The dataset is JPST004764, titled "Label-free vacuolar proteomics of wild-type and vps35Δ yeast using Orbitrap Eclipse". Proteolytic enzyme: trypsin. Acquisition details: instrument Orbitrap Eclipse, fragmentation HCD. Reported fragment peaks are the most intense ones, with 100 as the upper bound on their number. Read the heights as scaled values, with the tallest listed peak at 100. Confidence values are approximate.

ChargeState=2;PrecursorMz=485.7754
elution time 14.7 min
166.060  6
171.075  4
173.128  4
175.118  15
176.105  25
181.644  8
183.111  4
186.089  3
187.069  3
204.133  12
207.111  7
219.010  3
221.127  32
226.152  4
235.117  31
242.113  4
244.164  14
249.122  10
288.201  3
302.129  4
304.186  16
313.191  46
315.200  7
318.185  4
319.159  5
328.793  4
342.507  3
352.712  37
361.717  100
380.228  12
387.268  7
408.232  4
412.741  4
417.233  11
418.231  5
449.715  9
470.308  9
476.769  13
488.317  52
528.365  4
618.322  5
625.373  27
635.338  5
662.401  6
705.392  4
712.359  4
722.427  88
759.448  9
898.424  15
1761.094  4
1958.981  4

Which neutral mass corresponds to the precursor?
969.536 Da, from (m/z − 1.00728) × 2.

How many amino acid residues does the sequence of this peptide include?
A total of 8 residues.

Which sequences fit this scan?
FTPHTVIR
Confidence: 0.99

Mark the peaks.
175.118 y_1, 221.127 a_2, 235.117 internal PH, 249.122 b_2, 288.201 y_2, 304.186 y_5-H2O²⁺, 313.191 y_5²⁺, 352.712 y_6-H2O²⁺, 361.717 y_6²⁺, 387.268 y_3, 470.308 y_4-H2O, 476.769 parent-H2O²⁺, 488.317 y_4, 625.373 y_5, 722.427 y_6

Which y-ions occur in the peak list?
y1, y2, y3, y4, y5 and y6.

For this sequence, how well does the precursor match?
The theoretical m/z is 485.7771, which gives an error of -3.5 ppm.

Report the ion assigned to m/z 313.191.
m/z 313.191 is assigned as y_5²⁺, that is, the last 5 residues (HTVIR), charge 2+.

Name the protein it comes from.
Nucleoporin ASM4 (ASM4, Q05166), residues 114 to 121.